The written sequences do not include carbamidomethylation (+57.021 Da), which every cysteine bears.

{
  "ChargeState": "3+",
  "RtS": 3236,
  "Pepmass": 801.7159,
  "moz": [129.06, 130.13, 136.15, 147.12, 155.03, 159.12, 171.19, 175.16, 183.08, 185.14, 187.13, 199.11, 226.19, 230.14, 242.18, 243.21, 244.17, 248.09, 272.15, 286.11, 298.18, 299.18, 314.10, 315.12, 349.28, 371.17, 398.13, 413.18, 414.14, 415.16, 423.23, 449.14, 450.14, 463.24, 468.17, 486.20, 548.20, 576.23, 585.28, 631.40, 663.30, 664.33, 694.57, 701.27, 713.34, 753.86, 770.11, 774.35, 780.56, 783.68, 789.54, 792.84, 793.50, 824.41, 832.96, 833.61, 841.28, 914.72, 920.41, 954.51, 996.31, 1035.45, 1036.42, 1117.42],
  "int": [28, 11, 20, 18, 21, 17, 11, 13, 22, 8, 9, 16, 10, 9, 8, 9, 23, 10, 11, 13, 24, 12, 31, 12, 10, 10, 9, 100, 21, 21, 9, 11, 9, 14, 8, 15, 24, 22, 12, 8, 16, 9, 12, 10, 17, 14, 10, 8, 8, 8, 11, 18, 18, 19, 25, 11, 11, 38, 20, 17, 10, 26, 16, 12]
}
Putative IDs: {"(+26.02)-VGDDYYSATQNKDGSISINTTK": "85%", "something else": "15%"}
Precursor error: +0.9 ppm
Bond coverage: 13 of 21
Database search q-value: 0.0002
Observed mass: 2402.126 Da
Assigned peaks:
* 129.06 = y1-H2O
* 136.15 = imm Y
* 147.12 = y1
* 175.16 = y3^2+
* 183.08 = b2
* 230.14 = y2-H2O
* 248.09 = y2
* 298.18 = b3
* 349.28 = y3
* 413.18 = b4
* 414.14 = b4 M+1
* 463.24 = y4
* 548.20 = a5
* 576.23 = b5 or y5
* 663.30 = y6
* 664.33 = y6 M+1
* 753.86 = y14^2+
* 789.54 = y15^2+
* 832.96 = y16^2+
* 914.72 = y17^2+ or b17^2+
* 920.41 = y9
* 996.31 = y18^2+
* 1035.45 = y10
* 1036.42 = y10 M+1

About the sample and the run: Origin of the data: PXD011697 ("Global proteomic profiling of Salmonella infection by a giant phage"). The sample originates from Salmonella phage SPN3US. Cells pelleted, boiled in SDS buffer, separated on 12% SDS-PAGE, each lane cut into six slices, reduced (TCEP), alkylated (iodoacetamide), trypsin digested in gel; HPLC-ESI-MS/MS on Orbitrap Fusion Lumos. Experimental condition: material: cells; medium: M9CA medium with glucose. Enzymatic digestion was performed using trypsin. The experiment used Orbitrap Fusion Lumos as its mass spectrometer. Low-resolution MS/MS; allow 0.5 m/z on fragment masses.